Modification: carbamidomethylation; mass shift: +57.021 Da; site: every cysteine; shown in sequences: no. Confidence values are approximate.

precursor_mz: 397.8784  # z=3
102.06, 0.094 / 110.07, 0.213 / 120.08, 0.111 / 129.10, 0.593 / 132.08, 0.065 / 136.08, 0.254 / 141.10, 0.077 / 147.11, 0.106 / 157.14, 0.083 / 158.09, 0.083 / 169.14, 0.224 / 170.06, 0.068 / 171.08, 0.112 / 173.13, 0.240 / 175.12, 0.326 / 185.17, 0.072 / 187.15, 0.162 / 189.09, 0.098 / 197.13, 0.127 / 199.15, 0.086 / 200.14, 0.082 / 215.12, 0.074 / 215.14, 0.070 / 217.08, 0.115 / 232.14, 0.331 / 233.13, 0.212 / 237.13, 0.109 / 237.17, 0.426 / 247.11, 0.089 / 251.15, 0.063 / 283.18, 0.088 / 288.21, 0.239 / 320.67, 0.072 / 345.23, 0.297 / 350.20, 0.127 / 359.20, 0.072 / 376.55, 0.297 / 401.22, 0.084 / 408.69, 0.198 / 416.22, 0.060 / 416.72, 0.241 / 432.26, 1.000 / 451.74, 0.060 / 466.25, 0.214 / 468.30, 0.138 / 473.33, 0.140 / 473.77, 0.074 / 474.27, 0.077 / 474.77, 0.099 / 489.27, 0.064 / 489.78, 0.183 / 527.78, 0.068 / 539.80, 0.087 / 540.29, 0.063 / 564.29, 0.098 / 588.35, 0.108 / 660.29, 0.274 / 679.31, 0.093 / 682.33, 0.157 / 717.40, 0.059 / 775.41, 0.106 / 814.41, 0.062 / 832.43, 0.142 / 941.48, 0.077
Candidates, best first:
  M[Oxidation]LVDEDGKLR 99%
Mods: oxidation on M1
Molecular formula: C49H86N14O18S
Calculated monoisotopic mass: 1190.5965 Da
Precursor mass error: +14.1 ppm
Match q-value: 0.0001
Taxon: Carnobacterium divergens
Measured neutral mass: 1190.613 Da
Order taken from the database: M1-L2, G7-K8
Annotation:
102.06, 0.094 [imm(E)] / 110.07, 0.213 [unknown] / 120.08, 0.111 [unknown] / 129.10, 0.593 [unknown] / 132.08, 0.065 [unknown] / 136.08, 0.254 [unknown] / 141.10, 0.077 [unknown] / 147.11, 0.106 [unknown] / 157.14, 0.083 [unknown] / 158.09, 0.083 [y1-NH3] / 169.14, 0.224 [unknown] / 170.06, 0.068 [unknown] / 171.08, 0.112 [unknown] / 173.13, 0.240 [unknown] / 175.12, 0.326 [y1] / 185.17, 0.072 [unknown] / 187.15, 0.162 [unknown] / 189.09, 0.098 [unknown] / 197.13, 0.127 [b2-CH4SO] / 199.15, 0.086 [unknown] / 200.14, 0.082 [y3-NH3++] / 215.12, 0.074 [unknown] / 215.14, 0.070 [unknown] / 217.08, 0.115 [unknown] / 232.14, 0.331 [unknown] / 233.13, 0.212 [a2] / 237.13, 0.109 [unknown] / 237.17, 0.426 [y4++] / 247.11, 0.089 [unknown] / 251.15, 0.063 [unknown] / 283.18, 0.088 [unknown] / 288.21, 0.239 [y2] / 320.67, 0.072 [unknown] / 345.23, 0.297 [unknown] / 350.20, 0.127 [y6-H2O++] / 359.20, 0.072 [y6++] / 376.55, 0.297 [p-CH4SO+++] / 401.22, 0.084 [unknown] / 408.69, 0.198 [unknown] / 416.22, 0.060 [unknown] / 416.72, 0.241 [y7++] / 432.26, 1.000 [unknown] / 451.74, 0.060 [unknown] / 466.25, 0.214 [y8++] / 468.30, 0.138 [unknown] / 473.33, 0.140 [y4] / 473.77, 0.074 [unknown] / 474.27, 0.077 [unknown] / 474.77, 0.099 [unknown] / 489.27, 0.064 [unknown] / 489.78, 0.183 [unknown] / 527.78, 0.068 [unknown] / 539.80, 0.087 [unknown] / 540.29, 0.063 [unknown] / 564.29, 0.098 [unknown] / 588.35, 0.108 [y5] / 660.29, 0.274 [unknown] / 679.31, 0.093 [unknown] / 682.33, 0.157 [unknown] / 717.40, 0.059 [y6] / 775.41, 0.106 [unknown] / 814.41, 0.062 [y7-H2O] / 832.43, 0.142 [y7] / 941.48, 0.077 [unknown]

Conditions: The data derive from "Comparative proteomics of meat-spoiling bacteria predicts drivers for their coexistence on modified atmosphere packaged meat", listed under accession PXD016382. Experimental condition: material: bacterial cells; medium: meat simulation medium; time: exponential growth phase. Digestion was done with trypsin. Recorded with HCD fragmentation (instrument: Q Exactive HF-X).